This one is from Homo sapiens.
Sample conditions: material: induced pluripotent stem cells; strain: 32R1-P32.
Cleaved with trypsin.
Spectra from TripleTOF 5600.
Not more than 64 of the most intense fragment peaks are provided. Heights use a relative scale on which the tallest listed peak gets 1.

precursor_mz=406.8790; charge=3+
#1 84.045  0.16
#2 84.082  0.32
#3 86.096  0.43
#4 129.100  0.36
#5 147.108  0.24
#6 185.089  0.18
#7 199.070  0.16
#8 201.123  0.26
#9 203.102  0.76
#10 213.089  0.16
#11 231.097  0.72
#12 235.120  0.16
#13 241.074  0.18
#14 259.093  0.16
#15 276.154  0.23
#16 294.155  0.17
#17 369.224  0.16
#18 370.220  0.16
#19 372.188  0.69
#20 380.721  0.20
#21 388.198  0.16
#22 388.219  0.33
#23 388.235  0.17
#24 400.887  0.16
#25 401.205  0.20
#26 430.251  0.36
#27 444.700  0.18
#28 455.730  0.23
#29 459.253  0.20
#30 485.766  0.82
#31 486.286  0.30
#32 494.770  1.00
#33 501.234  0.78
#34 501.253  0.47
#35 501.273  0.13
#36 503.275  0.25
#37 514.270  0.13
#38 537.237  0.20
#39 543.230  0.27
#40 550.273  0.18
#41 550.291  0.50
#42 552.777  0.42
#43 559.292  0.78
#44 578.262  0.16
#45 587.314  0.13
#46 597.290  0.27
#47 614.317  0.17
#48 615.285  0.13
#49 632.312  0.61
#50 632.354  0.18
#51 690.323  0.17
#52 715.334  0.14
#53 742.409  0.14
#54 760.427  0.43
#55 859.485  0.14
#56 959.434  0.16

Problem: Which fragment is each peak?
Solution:
mz,ion
503.275,y4
760.427,y6
380.721,y6^2
859.485,y7
430.251,y7^2
494.770,y8^2
559.292,y9^2
231.097,b2
587.314,b5
294.155,b5^2
959.434,b8
614.317,y5-H2O
742.409,y6-H2O
485.766,y8-H2O^2
550.291,y9-H2O^2
213.089,b2-H2O
203.102,a2
401.205,precursor-NH3^3
259.093,internal-EE
501.234,internal-KEEN
84.045,imm(E-H2O)
84.082,imm(K-NH3)
86.096,imm(L/I)

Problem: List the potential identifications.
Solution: TEEVKEENLK (0.99)

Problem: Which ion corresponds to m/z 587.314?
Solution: m/z 587.314, ion b5, the first 5 residues (TEEVK), charge 1+.

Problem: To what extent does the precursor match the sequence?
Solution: The calculated value is m/z 406.8786, and the resulting error is +1.0 ppm.